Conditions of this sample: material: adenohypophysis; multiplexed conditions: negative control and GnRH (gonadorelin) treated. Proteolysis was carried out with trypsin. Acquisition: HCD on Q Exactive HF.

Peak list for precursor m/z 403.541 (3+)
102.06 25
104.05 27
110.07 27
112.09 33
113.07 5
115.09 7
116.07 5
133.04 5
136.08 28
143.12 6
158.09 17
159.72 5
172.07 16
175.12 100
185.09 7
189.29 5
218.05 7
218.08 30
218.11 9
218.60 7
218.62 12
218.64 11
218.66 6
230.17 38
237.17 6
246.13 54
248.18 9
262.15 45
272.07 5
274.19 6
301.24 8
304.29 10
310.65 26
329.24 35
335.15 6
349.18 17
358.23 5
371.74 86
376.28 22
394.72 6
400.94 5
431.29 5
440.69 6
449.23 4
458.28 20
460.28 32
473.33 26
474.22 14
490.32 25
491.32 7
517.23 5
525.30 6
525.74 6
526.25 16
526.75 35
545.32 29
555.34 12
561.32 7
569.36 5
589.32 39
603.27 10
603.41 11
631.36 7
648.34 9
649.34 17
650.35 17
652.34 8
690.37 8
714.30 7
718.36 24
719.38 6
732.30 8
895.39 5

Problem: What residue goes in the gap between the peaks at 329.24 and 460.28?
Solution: The interval measures 131.04 and matches methionine (M), residue mass 131.04.

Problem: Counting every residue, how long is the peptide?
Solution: Its length is 7 residues.

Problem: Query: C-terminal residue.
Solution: Arginine, written R.

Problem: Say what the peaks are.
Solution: 175.12 y1 | 246.13 y3++ | 310.65 y4++ | 440.69 y6++ | 329.24 b1 | 460.28 b2 | 589.32 b3 | 718.36 b4 | 158.09 y1-NH3 | 474.22 y3-NH3 | 603.27 y4-NH3 | 732.30 y5-NH3 | 301.24 a1 | 561.32 a3 | 690.37 a4 | 102.06 imm E | 104.05 imm M | 112.09 imm R-NH3 | 133.04 imm C(cam) | 230.17 whole tag

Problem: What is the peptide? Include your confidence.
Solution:
1) (+229.16)-VMEEC(+57.02)RR 95%

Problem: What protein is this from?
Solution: Vesicle-associated membrane protein-associated protein B (Vapb, Q9Z269), residues 169 to 175.

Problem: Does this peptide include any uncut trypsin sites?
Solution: 1 found, after R6.

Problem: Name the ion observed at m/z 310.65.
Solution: At m/z 310.65: y4++, corresponding to the last 4 residues (ECRR), charge 2+.